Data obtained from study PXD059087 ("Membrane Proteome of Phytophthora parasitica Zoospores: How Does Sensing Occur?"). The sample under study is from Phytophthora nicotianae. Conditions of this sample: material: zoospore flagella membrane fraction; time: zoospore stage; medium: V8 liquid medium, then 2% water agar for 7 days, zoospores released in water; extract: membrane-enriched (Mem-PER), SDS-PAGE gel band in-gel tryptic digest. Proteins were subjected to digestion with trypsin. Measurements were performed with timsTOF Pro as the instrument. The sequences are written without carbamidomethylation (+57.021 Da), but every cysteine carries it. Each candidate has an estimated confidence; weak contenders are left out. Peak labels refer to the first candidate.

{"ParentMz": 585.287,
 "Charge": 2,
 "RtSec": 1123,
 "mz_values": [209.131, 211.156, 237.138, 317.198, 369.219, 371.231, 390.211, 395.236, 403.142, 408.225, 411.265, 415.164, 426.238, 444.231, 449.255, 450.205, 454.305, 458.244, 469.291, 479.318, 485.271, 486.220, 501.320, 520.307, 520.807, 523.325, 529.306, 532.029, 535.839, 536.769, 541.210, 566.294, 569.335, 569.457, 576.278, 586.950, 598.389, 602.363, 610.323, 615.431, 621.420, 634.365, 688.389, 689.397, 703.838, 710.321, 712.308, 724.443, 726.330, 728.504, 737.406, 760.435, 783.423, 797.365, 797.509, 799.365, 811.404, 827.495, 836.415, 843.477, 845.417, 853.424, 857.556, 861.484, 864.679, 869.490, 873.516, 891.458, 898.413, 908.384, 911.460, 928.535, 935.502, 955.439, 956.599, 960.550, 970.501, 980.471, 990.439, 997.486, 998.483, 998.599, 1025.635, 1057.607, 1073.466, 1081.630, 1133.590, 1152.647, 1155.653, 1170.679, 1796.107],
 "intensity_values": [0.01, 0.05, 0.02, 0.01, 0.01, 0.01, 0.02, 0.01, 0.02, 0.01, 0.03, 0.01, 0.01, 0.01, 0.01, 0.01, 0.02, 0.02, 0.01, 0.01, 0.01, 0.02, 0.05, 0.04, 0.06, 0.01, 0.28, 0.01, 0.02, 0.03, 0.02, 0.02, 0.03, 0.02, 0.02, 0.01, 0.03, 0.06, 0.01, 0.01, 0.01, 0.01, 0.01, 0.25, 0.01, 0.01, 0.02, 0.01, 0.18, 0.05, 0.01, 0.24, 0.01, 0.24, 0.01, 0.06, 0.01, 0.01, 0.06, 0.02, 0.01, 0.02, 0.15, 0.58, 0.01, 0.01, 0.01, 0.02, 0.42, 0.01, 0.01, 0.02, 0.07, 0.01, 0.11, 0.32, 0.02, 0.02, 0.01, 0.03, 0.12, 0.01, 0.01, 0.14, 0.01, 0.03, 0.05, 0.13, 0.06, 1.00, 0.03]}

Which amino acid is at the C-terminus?
Arginine, i.e. R.

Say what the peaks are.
{"566.29": "y4", "726.33": "y5 +C", "797.37": "y6 +A", "898.41": "y7 +T", "997.49": "y8 +V", "426.24": "b5-H2O", "576.28": "precursor-H2O^2"}

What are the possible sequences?
ATVTACDYLR
Confidence: confident
Another precursor seems to contribute: IPVTASTAIAAR, charge 2, m/z 585.85; its peaks: b4 411.27, y5 501.32, b6 569.34, y6 602.36, y7 689.40, y8 760.44, y9 861.48, y10 960.55, y11 1057.61